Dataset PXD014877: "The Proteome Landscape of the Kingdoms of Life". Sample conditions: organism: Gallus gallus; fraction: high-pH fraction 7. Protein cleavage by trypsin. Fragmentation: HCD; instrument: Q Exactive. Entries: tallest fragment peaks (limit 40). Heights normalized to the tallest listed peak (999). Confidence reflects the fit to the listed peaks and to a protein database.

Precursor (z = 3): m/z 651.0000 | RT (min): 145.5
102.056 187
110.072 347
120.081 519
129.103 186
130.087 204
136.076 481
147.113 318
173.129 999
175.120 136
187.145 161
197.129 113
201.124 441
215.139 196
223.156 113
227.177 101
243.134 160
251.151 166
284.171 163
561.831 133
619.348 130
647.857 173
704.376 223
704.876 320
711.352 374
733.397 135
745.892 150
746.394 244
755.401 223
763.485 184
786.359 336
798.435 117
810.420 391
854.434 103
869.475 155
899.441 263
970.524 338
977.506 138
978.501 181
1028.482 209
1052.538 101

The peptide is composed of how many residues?
16 residues.

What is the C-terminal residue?
Residue: lysine (K).

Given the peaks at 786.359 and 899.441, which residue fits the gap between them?
The peaks are 113.082 apart, matching leucine or isoleucine (L/I) with residue mass 113.084.

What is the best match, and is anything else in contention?
1. HLLMSEVLEIC[+57.0215]ENVHK, 99%

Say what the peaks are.
102.056 imm E; 110.072 imm H; 129.103 y1-18; 130.087 y1-17; 147.113 y1; 223.156 a2; 251.151 b2; 284.171 y2; 711.352 b6; 786.359 y6; 810.420 b7; 899.441 y7; 1028.482 y8; 1052.538 b9

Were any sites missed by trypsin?
Zero missed sites.